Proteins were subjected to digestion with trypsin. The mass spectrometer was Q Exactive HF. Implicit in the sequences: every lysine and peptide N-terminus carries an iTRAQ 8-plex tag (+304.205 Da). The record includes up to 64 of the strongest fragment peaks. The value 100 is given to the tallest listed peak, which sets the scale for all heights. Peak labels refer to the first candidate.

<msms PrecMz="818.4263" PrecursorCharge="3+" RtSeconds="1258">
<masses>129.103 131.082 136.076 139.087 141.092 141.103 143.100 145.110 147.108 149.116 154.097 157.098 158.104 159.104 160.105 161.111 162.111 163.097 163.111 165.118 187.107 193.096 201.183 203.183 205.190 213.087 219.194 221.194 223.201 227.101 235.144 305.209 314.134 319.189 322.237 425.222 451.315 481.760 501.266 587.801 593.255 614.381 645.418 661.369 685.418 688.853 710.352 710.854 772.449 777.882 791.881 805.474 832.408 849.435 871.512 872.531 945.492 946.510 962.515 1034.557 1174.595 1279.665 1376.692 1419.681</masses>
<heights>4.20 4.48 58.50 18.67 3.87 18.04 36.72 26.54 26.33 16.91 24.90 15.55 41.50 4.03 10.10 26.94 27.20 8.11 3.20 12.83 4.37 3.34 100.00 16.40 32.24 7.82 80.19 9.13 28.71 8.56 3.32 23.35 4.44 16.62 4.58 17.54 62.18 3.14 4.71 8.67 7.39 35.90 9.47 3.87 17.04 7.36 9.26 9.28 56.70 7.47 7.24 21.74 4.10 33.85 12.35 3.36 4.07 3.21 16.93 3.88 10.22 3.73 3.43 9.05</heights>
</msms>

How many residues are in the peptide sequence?
17 amino acid residues.

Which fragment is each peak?
451.32 is y(1), 614.38 is y(2), 685.42 is y(3), 772.45 is y(4), 871.51 is y(5), 1034.56 is y(6), 1279.67 is y(9), 849.44 is b(5), 425.22 is b(5)^2, 962.52 is b(6), 481.76 is b(6)^2, 1174.60 is b(8), 587.80 is b(8)^2, 1419.68 is b(11), 710.35 is b(11)^2, 791.88 is b(12)^2, 1376.69 is y(10)-18, 688.85 is y(10)-18^2, 832.41 is b(5)-17, 945.49 is b(6)-17, 314.13 is int(PDT), 136.08 is immonium Y, 305.21 is intact tag, 710.85 is b(11)^2 isotope

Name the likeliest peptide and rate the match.
SGREDIPDTSGYVSAYK
Confidence: 0.99